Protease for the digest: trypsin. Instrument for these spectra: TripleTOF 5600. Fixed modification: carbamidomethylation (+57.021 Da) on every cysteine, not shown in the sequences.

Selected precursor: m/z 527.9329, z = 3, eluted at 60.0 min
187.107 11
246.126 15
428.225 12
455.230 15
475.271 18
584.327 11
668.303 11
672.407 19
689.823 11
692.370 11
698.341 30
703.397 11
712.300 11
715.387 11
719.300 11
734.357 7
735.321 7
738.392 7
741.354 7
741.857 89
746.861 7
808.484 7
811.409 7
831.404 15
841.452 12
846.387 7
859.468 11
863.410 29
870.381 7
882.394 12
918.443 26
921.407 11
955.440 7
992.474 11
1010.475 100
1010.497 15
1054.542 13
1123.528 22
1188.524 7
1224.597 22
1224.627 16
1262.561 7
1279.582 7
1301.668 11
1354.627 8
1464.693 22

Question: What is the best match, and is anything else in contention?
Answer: VSGNTIFCLDRDGK
How sure: 0.99
Lower-ranked matches: none close

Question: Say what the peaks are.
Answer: {"b2": 187.107, "y4": 475.271, "b12²⁺": 689.823, "y12²⁺": 698.341, "y13²⁺": 741.857, "y7-NH3": 846.387, "y7": 863.410, "b9": 992.474, "y8": 1010.475, "y10": 1224.597, "y13-H2O": 1464.693}

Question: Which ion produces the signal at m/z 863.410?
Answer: That's y7 at m/z 863.410, in other words the last 7 residues (CLDRDGK), charge 1+.